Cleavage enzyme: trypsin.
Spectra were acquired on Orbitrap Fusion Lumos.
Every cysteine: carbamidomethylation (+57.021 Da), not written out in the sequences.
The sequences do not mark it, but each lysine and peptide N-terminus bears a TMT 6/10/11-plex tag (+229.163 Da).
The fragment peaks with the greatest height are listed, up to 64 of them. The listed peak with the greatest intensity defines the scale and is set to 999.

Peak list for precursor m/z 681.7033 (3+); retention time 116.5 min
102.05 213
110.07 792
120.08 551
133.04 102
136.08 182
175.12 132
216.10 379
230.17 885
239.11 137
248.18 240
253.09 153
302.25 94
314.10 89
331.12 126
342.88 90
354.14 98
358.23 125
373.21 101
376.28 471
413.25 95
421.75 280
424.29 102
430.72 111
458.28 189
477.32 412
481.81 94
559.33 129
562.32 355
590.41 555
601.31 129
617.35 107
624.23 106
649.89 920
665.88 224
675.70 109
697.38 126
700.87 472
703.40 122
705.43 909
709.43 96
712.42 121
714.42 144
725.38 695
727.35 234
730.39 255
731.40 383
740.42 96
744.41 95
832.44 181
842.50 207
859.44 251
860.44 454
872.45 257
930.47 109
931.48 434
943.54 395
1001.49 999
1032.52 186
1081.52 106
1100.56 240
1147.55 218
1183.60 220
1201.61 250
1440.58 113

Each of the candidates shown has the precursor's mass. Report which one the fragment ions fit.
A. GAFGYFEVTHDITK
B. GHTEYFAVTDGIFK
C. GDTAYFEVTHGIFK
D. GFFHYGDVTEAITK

Option: A; peptide: GAFGYFEVTHDITK. The b and y ion matches total 15 for A, 1 for B, 1 for C and 4 for D.

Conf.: almost certain, 99%
Marked peaks:
  102.05 imm(E)
  110.07 imm(H)
  120.08 imm(F)
  136.08 imm(Y)
  230.17 tag ion
  239.11 internal TH
  253.09 internal HD
  354.14 internal THD
  358.23 b2
  376.28 y1
  421.75 y5^2
  477.32 y2
  562.32 b4
  590.41 y3
  675.70 p-H2O^3
  697.38 a5
  705.43 y4
  725.38 b5
  727.35 b11^2
  842.50 y5
  872.45 b6
  943.54 y6
  1001.49 b7
  1100.56 b8
  1183.60 b9-H2O
  1201.61 b9